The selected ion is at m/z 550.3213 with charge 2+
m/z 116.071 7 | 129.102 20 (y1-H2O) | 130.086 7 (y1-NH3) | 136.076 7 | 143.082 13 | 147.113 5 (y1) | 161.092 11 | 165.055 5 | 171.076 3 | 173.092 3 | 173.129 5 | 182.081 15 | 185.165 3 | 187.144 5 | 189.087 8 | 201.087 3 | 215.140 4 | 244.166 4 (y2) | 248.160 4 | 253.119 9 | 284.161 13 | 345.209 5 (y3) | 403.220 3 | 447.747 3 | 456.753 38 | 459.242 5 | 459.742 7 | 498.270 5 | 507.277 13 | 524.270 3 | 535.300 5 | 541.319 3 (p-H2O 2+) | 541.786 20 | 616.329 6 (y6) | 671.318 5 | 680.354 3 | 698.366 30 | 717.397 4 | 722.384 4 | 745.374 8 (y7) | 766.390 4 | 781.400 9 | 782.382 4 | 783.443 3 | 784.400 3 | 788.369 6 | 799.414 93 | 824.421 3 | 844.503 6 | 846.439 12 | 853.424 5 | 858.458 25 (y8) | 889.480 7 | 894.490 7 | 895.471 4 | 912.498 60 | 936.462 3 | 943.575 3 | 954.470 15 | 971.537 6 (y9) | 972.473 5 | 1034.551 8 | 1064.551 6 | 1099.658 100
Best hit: KIIEVGDTPK, 0.90
Modifications: none
Chemical formula: C49H86N12O16
Monoisotopic mass: 1098.6285 Da
Error: -0.4 ppm
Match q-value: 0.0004
Precursor neutral mass: 1098.628 Da

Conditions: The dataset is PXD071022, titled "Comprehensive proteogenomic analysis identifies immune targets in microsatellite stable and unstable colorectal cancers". The analysed material came from Homo sapiens. The sample: material: primary tumor tissue (colon); clinical group: colorectal adenocarcinoma; extract: HLA class I peptides (W6/32 immunoprecipitation). There was no protease digestion in this experiment. Mass spectrometer used: Orbitrap Ascend.